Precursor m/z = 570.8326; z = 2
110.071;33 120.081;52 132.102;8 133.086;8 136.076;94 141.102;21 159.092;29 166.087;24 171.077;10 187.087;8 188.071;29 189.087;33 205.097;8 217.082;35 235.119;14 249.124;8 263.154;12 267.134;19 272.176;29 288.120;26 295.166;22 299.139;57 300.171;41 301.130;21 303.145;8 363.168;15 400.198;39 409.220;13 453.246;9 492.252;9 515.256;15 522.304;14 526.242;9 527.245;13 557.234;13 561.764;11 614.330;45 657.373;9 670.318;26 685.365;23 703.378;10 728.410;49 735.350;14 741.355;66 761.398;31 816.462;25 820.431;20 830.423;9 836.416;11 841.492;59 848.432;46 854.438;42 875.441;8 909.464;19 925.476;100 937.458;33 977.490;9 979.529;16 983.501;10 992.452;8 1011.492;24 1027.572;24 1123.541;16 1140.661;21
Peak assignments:
110.071,Imm-H
120.081,Imm-F
159.092,Imm-W
166.087,y1
272.176,a2
300.171,b2
303.145,y2
400.198,y3
728.410,y6
841.492,y7
1027.572,y8
1140.661,precursor
Peptide candidates:
#1 IWISKLPHF - 99%
Molecular formula: C58H85N13O11; Calculated mass: 1139.6492 Da; Mass error: +1.3 ppm; Bond coverage: 6 of 8; From protein: Tudor domain-containing protein 7 (TDRD7, Q8NHU6); Protein's organism: Homo sapiens
Probably co-isolated: YYLTHGLYL [z=2] - y1 132.102, y2 295.166, y6 703.378, b6 735.350, y7 816.462, b7 848.432, y8 979.529, b8 1011.492

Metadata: The origin of the sample is Homo sapiens. The sample: material: primary tumor tissue (sigmoid colon); clinical group: colon adenocarcinoma; extract: HLA class I peptides (W6/32 immunoprecipitation). No protease was used to prepare these peptides. The spectra were recorded on Orbitrap Ascend.